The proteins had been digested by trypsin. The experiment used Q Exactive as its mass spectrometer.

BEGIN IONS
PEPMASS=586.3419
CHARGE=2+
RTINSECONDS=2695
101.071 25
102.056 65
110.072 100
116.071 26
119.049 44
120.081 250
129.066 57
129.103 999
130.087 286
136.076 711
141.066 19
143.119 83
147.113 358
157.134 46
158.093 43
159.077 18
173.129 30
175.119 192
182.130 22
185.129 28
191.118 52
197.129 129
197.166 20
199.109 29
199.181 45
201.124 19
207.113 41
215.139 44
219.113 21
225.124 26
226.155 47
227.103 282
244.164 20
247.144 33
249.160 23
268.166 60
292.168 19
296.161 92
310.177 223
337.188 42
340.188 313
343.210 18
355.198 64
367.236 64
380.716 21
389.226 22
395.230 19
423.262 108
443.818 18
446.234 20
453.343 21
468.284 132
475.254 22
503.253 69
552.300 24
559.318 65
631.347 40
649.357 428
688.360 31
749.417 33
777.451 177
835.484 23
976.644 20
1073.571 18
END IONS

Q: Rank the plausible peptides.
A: [Gln->pyro-Glu]-QLAVKPEIYK
Confidence: 0.99
Alternative assignments: none in contention

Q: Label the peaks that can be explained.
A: [(101.071, "immonium Q"), (102.056, "immonium E"), (129.103, "y1-H2O"), (130.087, "y1-NH3"), (136.076, "immonium Y"), (147.113, "y1"), (157.134, "internal-LA-CO"), (185.129, "internal-LA"), (197.129, "a2"), (199.109, "internal-PE-CO"), (207.113, "b2-H2O"), (225.124, "b2"), (226.155, "internal-KP"), (227.103, "internal-PE"), (268.166, "a3"), (292.168, "y2-H2O"), (296.161, "b3"), (310.177, "y2"), (337.188, "internal-KPE-H2O"), (340.188, "internal-PEI"), (355.198, "internal-KPE"), (367.236, "a4"), (380.716, "y6-NH3^2+"), (389.226, "y6^2+"), (395.230, "b4"), (423.262, "y3"), (468.284, "internal-KPEI"), (503.253, "internal-PEIY"), (552.300, "y4"), (631.347, "y5-H2O"), (649.357, "y5"), (749.417, "b7"), (777.451, "y6")]

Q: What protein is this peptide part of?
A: Alcohol dehydrogenase iron-type/glycerol dehydrogenase GldA domain-containing protein (HMPREF9195_01866, A0AA87NKV4, Treponema medium), residues 3 to 12.

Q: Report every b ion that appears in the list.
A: b2, b3, b4 and b7.